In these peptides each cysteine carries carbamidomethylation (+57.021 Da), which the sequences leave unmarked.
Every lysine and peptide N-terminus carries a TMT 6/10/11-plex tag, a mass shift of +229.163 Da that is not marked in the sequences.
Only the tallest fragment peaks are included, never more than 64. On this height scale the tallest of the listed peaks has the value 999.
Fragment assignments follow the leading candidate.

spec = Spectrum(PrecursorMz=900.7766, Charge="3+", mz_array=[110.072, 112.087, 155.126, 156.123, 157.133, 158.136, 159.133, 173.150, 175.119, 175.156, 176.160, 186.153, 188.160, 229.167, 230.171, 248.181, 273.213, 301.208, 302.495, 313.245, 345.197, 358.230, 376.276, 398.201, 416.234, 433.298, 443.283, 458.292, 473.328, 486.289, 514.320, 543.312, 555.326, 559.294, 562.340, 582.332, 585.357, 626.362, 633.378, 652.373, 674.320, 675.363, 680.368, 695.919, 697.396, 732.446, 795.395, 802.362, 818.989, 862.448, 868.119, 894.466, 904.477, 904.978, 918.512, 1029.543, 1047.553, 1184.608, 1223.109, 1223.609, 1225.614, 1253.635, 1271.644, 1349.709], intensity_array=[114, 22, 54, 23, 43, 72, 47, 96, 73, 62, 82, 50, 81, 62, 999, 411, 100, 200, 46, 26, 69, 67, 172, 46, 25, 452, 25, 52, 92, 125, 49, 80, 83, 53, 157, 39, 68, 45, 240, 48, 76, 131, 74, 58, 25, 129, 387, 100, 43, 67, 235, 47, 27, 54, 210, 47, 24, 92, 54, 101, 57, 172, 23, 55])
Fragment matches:
- 376.276: y(1)
- 433.298: y(2)
- 562.340: y(3)
- 633.378: y(4)
- 732.446: y(5)
- 918.512: y(7)
- 1047.553: y(8)
- 1184.608: y(9)
- 301.208: b(1)
- 358.230: b(2)
- 486.289: b(3)
- 543.312: b(4)
- 680.368: b(5)
- 795.395: b(6)
- 398.201: b(6) 2+
- 894.466: b(7)
- 582.332: b(9) 2+
- 1349.709: b(11)
- 675.363: b(11) 2+
- 1029.543: y(8)-H2O
- 1253.635: y(10)-H3PO4
- 904.477: y(15)-H3PO4 2+
- 273.213: a(1)
- 458.292: a(3)
- 652.373: a(5)
- 868.119: prec-H3PO4 3+
- 110.072: Imm-H
- 112.087: Imm-R-NH3
- 230.171: intact tag
- 904.978: y(15)-H3PO4 2+ isotope
Best match: AGQGHDVLRADS[Phospho]HEGEVAEGK
Assignment confidence: 0.99
Formula: C104[13C]8H181N32[15N]2O41P; Mass error: +0.4 ppm; Share of listed intensity explained: 66%; Bond coverage: 17 of 20; From protein: Docking protein 1 (DOK1, Q99704); Location: 258-278; Species: Homo sapiens; Measured neutral mass: 2699.308 Da; Order not shown by the fragments: L8-R9, A10-D11, G15-E16

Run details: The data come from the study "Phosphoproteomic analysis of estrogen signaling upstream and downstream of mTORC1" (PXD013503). Organism: Homo sapiens. Sample conditions: strain: MCF-7; material: cells; mixed conditions: estrogen; estrogen plus rapamycin. Note that the instrument was Q Exactive.